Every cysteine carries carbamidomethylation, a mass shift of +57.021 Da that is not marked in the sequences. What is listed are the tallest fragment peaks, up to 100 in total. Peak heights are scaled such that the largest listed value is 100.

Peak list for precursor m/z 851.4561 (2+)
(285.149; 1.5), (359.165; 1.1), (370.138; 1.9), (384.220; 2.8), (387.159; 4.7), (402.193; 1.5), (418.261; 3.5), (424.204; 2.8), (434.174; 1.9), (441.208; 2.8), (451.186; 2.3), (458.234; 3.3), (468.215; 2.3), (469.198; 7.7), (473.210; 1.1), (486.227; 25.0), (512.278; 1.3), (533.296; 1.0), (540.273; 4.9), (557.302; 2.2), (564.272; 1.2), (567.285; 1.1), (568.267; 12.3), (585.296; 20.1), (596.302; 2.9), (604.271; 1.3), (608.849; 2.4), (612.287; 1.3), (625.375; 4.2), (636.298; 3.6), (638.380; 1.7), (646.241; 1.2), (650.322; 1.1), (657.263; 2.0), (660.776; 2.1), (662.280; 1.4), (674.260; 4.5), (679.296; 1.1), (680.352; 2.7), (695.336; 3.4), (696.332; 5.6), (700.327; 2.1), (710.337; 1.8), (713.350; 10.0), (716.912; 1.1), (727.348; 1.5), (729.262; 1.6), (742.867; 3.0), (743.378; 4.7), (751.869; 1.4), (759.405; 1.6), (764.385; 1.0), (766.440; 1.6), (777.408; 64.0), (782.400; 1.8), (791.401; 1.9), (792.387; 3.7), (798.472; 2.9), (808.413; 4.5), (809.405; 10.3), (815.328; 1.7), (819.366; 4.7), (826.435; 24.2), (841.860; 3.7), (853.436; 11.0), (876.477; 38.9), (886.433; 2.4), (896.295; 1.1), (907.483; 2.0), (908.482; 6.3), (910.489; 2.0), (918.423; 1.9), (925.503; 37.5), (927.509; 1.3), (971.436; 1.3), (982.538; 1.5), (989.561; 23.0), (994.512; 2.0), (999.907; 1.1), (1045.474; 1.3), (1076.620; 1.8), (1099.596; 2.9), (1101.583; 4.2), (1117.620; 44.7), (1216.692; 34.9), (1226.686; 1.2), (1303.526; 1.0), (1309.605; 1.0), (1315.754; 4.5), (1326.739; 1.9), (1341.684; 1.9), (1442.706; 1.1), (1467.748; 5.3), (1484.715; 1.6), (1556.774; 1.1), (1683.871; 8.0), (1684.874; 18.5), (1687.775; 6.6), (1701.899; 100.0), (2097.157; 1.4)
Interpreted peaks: 359.165 -> a4+, 370.138 -> b4-NH3+, 384.220 -> internal-ANVV, 387.159 -> b4+, 418.261 -> y4+, 458.234 -> a5+, 468.215 -> b5-H2O+, 469.198 -> b5-NH3+, 486.227 -> b5+, 533.296 -> y5+, 557.302 -> a6+, 567.285 -> b6-H2O+, 568.267 -> b6-NH3+, 585.296 -> b6+, 608.849 -> y11++, 680.352 -> y6+, 695.336 -> b7-H2O+, 696.332 -> b7-NH3+, 713.350 -> b7+, 759.405 -> y7-H2O+, 777.408 -> y7+, 808.413 -> b8-H2O+, 809.405 -> b8-NH3+, 826.435 -> b8+, 876.477 -> y8+, 907.483 -> b9-H2O+, 908.482 -> b9-NH3+, 925.503 -> b9+, 989.561 -> y9+, 1099.596 -> y10-H2O+, 1117.620 -> y10+, 1216.692 -> y11+, 1315.754 -> y12+, 1442.706 -> b14+, 1701.899 -> precursor+
Call: SNANVVQIVPFDSAIK
Reliability: 99%
Next best: none found
Chemical formula: C76H124N20O24
Source protein: Calcium-transporting ATPase (PDIGIT_LOCUS1815, A0A9W4XQC6)
Position in protein: 720-735
Species: Periconia digitata
Residues the ladder does not order: S1-N4, S13-A14, I15-K16

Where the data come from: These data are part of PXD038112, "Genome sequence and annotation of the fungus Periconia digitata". Source species: Periconia digitata. The enzyme used for digestion was trypsin. The mass spectrometer was timsTOF Pro.